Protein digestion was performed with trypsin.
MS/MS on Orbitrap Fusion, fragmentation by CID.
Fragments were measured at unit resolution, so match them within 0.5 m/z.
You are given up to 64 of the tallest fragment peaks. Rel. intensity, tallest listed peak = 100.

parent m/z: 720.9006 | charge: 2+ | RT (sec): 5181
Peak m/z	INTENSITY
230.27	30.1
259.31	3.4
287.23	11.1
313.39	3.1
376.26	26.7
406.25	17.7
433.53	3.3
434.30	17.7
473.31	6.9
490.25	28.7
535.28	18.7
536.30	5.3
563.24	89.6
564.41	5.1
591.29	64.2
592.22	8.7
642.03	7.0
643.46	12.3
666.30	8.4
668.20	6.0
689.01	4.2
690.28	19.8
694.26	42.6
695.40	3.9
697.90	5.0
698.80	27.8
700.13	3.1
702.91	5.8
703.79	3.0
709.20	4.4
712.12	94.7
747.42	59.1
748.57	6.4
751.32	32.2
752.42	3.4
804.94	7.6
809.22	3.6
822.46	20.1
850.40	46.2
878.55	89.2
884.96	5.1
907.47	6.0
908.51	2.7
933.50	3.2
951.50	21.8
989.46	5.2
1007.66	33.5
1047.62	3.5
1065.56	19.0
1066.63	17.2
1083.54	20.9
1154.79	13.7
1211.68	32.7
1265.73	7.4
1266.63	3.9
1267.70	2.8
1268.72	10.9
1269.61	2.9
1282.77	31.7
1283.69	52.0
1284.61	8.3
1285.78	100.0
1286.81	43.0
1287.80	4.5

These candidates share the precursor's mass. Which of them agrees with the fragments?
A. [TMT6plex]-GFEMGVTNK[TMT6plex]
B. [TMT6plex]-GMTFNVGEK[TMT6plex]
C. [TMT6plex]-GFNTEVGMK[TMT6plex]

Option: A; peptide: [TMT6plex]-GFEMGVTNK[TMT6plex]. b and y ions that find a matching peak: 16 for A, 5 for B and 7 for C.

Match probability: 99%
Peak labels: y1 = 376.26, y2 = 490.25, y3 = 591.29, y4 = 690.28, y5 = 747.42, y6 = 878.55, y7 = 1007.66, b1 = 287.23, b2 = 434.30, b3 = 563.24, b4 = 694.26, b5 = 751.32, b6 = 850.40, b7 = 951.50, b8 = 1065.56, y2-NH3 = 473.31, y7-H2O = 989.46, b7-H2O = 933.50, b8-H2O = 1047.62, a1 = 259.31, a2 = 406.25, a3 = 535.28, a4 = 666.30, a6 = 822.46, precursor-H2O 2+ = 712.12, b3 13C = 564.41, y3 13C = 592.22, b4 13C = 695.40, y5 13C = 748.57, b5 13C = 752.42